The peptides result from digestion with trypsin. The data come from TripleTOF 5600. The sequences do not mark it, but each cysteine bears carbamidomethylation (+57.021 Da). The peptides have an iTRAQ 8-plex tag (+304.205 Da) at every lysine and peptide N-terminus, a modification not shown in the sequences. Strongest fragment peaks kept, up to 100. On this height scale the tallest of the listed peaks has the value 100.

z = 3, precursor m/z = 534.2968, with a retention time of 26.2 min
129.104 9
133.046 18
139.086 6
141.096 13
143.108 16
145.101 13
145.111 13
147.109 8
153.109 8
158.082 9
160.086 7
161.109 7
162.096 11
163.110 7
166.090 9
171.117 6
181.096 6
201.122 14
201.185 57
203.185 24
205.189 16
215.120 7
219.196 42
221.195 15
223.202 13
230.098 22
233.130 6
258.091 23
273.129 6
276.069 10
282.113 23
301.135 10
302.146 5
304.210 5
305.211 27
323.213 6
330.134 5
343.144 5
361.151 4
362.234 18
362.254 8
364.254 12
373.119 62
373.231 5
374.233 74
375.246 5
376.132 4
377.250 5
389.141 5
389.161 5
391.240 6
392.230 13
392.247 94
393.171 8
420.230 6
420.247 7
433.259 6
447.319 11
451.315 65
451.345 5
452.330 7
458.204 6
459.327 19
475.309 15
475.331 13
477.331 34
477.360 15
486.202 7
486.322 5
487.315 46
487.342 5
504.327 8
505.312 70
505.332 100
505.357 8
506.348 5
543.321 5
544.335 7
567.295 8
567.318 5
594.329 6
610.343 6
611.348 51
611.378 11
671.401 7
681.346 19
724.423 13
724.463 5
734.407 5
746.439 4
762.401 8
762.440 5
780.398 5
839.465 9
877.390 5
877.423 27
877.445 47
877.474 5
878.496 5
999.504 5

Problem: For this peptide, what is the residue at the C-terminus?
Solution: K = lysine.

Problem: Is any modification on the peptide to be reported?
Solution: No, none to report.

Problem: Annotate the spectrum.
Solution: y1 +K at 451.315, y2 +C at 611.348, y3 +I at 724.423, y4 +D at 839.465, y4++ at 420.230, y5 +C at 999.504, b1 +S at 392.247, b2 +L at 505.332, b4 +PC at 762.401, b5 +D at 877.445, y2-NH3 at 594.329, b2-H2O at 487.315, a1 at 364.254, a2 at 477.331, int(PCD) at 373.119, int(LPCD) at 486.202, tag ion at 305.211

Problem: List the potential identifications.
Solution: SLPCDICK - fairly confident